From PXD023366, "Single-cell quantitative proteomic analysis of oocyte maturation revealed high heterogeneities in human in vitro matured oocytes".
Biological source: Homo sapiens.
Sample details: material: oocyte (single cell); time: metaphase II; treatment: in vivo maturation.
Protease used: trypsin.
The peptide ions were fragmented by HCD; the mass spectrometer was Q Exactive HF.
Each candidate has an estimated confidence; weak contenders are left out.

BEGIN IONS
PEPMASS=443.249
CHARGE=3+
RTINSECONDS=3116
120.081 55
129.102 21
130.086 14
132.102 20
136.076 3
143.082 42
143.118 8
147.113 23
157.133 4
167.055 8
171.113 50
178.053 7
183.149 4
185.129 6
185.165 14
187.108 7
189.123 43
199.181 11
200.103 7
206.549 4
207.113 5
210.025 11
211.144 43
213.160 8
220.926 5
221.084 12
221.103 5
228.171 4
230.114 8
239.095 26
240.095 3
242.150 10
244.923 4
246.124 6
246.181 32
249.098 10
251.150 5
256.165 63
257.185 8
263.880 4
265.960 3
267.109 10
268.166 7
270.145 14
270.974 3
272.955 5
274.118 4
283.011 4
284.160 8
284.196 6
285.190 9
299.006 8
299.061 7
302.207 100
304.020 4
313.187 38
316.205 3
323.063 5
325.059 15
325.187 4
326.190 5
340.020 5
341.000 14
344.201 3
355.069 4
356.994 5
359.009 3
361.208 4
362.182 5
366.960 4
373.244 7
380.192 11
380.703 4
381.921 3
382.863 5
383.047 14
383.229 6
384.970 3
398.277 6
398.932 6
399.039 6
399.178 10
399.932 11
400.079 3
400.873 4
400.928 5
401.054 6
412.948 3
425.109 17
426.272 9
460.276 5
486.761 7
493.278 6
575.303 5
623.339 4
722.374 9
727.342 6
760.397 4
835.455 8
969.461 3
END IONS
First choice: LLEHLFDVDVK
Match probability: 0.99
Not ruled out: n/a
Modified residues: none
Matched intensity: 18%
Bonds covered: 8 of 10
Neutral mass: 1326.725 Da
Residues whose order the peaks leave open: L1-E3
Ions assigned:
* 120.081 = imm. F
* 246.181 = y2
* 147.113 = y1
* 129.102 = y1-H2O
* 130.086 = y1-NH3
* 199.181 = a2
* 722.374 = y6
* 835.455 = y7
* 486.761 = y8²⁺
* 493.278 = b4
* 460.276 = y4
* 575.303 = y5
* 361.208 = y3
* 228.171 = y2-H2O